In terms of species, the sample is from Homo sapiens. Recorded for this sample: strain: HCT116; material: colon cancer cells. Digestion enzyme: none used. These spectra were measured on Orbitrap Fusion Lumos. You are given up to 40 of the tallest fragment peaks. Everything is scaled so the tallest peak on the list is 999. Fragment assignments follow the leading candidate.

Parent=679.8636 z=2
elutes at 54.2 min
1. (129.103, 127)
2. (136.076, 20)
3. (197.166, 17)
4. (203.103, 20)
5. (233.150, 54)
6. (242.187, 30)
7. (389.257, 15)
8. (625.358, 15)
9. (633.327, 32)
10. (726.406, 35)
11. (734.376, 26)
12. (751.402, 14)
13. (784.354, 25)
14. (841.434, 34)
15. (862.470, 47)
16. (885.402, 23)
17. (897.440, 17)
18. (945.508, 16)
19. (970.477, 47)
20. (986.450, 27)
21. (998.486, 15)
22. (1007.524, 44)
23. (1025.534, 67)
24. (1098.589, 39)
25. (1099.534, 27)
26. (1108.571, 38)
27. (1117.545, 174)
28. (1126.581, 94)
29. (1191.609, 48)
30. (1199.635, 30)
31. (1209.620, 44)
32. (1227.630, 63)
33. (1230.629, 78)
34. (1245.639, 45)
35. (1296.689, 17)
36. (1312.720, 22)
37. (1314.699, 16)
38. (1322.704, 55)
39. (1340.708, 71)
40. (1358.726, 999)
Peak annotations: 233.15 = y2; 625.36 = y5; 726.41 = y6; 841.43 = y7; 970.48 = y8; 1117.55 = y9; 1230.63 = y10; 242.19 = b2; 389.26 = b3; 633.33 = b5; 734.38 = b6; 862.47 = b7; 1025.53 = b8; 1126.58 = b9; 1227.63 = b10; 1099.53 = y9-H2O; 1007.52 = b8-H2O; 1108.57 = b9-H2O; 1209.62 = b10-H2O; 1098.59 = a9; 1199.64 = a10; 1358.73 = precursor; 136.08 = imm. Y
Suggested sequence: KLFEDTKYTTL
Chance of being right: 99%
Formula: C63H99N13O20; Error: -0.2 ppm; Intensity explained: 78%; Backbone bonds with an ion: 10 of 10; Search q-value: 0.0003; Protein match: Testin (TES, Q9UGI8); Taxon: Homo sapiens; Measured neutral mass: 1357.713 Da; Residues whose order the peaks leave open: none